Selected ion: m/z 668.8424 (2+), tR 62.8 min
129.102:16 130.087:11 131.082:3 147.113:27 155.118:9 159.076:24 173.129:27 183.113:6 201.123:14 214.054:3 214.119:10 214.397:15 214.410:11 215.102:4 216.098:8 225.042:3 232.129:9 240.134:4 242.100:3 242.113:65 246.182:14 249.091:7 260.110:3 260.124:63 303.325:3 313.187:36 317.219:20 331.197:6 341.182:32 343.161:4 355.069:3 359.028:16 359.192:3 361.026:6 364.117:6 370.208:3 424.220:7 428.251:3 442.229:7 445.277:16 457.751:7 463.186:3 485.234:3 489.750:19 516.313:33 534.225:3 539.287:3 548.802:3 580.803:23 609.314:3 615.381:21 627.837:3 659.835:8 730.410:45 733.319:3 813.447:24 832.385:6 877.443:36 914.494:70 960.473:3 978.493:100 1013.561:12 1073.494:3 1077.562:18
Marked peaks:
147.113 y1 +K
246.182 y2 +V
317.219 y3 +A
445.277 y4 +Q
516.313 y5 +A
615.381 y6 +V
730.410 y7 +D
877.443 y8 +M(ox)
978.493 y9 +T
489.750 y9++
1077.562 y10 +V
539.287 y10++
159.076 b2 +TG
260.124 b3 +T
359.192 b4 +V
129.102 y1-H2O
130.087 y1-NH3
428.251 y4-NH3
813.447 y8-CH4SO
914.494 y9-CH4SO
960.473 y9-H2O
457.751 y9-CH4SO++
1013.561 y10-CH4SO
580.803 y11-H2O++
609.314 y12-H2O++
242.113 b3-H2O
341.182 b4-H2O
442.229 b5-H2O
1073.494 b11-H2O
131.082 a2
232.129 a3
331.197 a4
659.835 p-H2O++
173.129 int. TV-CO
183.113 int. TV-H2O
201.123 int. TV
215.102 int. DV
249.091 int. TM(ox)
364.117 int. TM(ox)D
370.208 int. VAQA
463.186 int. VTM(ox)D
Candidate sequences:
* TGTVTM(ox)DVAQAVK: firm, 99%
Calculated monoisotopic mass: 1335.6704 Da
Mass error: -0.1 ppm
Intensity explained: 83%
Bond coverage: 11 of 12
Neutral mass: 1335.670 Da

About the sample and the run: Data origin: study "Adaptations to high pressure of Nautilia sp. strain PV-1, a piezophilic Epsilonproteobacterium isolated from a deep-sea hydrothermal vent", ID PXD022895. The sample comes from Nautilia sp. PV-1. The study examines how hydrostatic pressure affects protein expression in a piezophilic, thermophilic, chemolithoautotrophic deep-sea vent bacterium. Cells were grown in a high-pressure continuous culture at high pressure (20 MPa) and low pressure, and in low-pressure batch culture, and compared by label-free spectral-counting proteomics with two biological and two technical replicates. Experimental condition: strain: PV-1; material: cells; genome: NZ_CP026530. Enzyme used for proteolysis: trypsin. Acquisition instrument: Q Exactive HF.